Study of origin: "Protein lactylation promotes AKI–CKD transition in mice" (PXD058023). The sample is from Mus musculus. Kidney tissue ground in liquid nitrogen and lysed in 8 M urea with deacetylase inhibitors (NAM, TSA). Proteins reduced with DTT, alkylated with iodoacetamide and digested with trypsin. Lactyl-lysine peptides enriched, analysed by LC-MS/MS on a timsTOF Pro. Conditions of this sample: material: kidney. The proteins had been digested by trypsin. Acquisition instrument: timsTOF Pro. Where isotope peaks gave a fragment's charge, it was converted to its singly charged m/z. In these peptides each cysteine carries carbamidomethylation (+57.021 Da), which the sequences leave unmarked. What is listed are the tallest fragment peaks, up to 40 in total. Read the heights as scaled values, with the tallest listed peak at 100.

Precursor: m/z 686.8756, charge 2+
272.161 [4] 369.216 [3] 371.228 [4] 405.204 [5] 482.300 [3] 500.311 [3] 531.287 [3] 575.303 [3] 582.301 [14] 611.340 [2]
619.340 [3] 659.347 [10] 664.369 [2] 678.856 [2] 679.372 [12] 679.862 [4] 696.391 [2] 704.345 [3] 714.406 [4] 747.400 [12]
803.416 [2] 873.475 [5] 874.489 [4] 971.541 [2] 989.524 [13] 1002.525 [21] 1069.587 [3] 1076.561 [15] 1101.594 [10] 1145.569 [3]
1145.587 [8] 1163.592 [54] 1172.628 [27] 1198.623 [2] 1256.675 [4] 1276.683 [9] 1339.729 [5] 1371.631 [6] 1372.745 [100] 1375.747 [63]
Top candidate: TVAVEK(+86.04)QNLER
Assignment confidence: 90%
Modifications: hydroxyisobutyrylation on K6 | Molecular formula: C58H101N17O21 | Calculated monoisotopic mass: 1371.7358 Da | Precursor mass error: +0.6 ppm | Share of listed intensity explained: 43% | From protein: Stromal interaction molecule 2 (Stim2, P83093) | Taxon: Mus musculus | Observed mass: 1371.737 Da
Peak assignments: 531.287 y4, 659.347 y5, 873.475 y6, 1002.525 y7, 1101.594 y8, 1172.628 y9, 272.161 b3, 371.228 b4, 714.406 b6, 1069.587 b9, 1198.623 b10, 696.391 b6-H2O, 1372.745 parent